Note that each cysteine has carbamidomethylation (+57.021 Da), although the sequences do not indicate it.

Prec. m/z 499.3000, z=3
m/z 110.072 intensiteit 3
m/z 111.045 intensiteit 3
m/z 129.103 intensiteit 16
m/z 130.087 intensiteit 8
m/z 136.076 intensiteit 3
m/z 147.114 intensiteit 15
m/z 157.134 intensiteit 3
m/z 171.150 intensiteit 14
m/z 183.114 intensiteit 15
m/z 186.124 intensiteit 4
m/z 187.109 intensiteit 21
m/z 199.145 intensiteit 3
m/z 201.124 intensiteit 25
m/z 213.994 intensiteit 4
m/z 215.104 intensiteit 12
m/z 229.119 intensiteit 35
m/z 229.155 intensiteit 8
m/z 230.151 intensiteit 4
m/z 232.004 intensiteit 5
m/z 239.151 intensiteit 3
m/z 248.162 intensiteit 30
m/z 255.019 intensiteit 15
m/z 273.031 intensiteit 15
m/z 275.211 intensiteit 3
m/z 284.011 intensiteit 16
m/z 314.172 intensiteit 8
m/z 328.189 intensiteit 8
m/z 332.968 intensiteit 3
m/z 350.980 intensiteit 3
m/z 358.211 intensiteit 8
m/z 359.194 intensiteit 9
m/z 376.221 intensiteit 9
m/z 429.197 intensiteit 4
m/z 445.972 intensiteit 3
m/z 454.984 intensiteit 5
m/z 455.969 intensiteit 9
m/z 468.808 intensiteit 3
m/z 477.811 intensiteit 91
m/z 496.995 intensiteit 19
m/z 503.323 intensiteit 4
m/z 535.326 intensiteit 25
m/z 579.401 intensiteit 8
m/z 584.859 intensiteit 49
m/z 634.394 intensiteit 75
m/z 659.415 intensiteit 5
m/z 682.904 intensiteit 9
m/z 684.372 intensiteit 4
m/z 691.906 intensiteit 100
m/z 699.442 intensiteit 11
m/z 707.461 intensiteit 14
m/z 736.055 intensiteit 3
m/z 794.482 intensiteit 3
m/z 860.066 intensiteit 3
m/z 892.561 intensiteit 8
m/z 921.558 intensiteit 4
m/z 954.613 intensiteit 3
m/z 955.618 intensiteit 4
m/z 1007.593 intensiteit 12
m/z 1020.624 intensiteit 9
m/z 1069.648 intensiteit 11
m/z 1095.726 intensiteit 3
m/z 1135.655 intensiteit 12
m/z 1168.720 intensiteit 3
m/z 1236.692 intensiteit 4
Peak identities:
129.103,y1-H2O
130.087,y1-NH3
147.114,y1
171.150,int. VV-CO
187.109,int. DV-CO
199.145,int. VV
201.124,a2
215.104,int. DV
229.119,b2
230.151,y2-H2O
248.162,y2
314.172,int. DVV
328.189,b3
358.211,y3-H2O
359.194,y3-NH3
376.221,y3
429.197,int. DVVD
468.808,y8-H2O(2+)
477.811,y8(2+)
535.326,y9(2+)
584.859,y10(2+)
634.394,y11(2+)
682.904,y12-H2O(2+)
691.906,y12(2+)
699.442,y6
954.613,y8
1007.593,b9
1069.648,y9
1168.720,y10
ID: IDVVDVRPLIQTK (high, 99%)
Error: +0.8 ppm | Matched intensity: 73% | Cleavages seen: 10 of 12 | From protein: Neural cell adhesion molecule L1-like protein (CHL1, O00533) | Location: 416-428 | Organism: Homo sapiens | Order taken from the database: V6-R7, P8-L9

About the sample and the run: The biological material was derived from Homo sapiens. Peptide fragmentation: HCD.